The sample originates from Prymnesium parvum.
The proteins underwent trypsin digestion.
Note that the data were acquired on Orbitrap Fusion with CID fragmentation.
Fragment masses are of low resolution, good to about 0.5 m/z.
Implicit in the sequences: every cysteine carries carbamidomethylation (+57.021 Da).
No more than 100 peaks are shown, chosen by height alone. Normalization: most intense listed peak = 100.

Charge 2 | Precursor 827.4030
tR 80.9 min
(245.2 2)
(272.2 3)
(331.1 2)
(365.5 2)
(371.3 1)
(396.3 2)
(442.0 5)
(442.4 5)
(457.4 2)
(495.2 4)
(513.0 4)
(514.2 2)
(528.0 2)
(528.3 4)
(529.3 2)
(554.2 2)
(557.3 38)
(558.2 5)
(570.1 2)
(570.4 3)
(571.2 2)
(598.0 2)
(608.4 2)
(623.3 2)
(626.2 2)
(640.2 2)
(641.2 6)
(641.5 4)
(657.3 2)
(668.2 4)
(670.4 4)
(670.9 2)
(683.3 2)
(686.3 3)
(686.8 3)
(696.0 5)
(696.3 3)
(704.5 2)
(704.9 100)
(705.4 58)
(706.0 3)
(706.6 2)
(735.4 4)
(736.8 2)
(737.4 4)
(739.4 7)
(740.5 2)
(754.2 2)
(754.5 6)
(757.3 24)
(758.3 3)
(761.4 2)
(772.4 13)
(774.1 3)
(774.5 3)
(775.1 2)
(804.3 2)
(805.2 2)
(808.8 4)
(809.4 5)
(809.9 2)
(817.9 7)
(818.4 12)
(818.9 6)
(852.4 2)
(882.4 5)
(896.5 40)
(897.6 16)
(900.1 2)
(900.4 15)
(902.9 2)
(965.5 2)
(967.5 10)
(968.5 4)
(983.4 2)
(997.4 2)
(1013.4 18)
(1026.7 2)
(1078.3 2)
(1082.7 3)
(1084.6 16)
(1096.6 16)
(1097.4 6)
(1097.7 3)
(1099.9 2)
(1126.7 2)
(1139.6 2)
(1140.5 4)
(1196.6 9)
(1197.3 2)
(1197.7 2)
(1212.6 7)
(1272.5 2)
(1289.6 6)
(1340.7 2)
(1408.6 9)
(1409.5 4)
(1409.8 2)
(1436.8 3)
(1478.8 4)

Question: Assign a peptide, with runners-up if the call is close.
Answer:
* ALEQQALQDEYFAK: high, 99%

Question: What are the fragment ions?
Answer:
528.3 y_4
529.3 y_4+i
570.4 b_5
623.3 b_6-18
641.2 b_6
657.3 y_5
735.4 y_12^2
737.4 b_7-17
754.5 b_7
772.4 y_6
818.4 precursor-18^2
900.4 y_7
1013.4 y_8
1084.6 y_9
1126.7 b_10
1212.6 y_10
1289.6 b_11
1408.6 a_12
1436.8 b_12

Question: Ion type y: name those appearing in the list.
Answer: y4, y5, y6, y7, y8, y9, y10 and y12.

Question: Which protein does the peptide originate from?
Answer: Citrate synthase (AB1Y20_012085, A0AB34IQS7), residues 499 to 512.

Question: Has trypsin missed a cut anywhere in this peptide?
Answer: Missed cleavages: none.

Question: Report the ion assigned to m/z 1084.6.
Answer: What appears at m/z 1084.6 is y_9, namely the last 9 residues (ALQDEYFAK), charge 1+.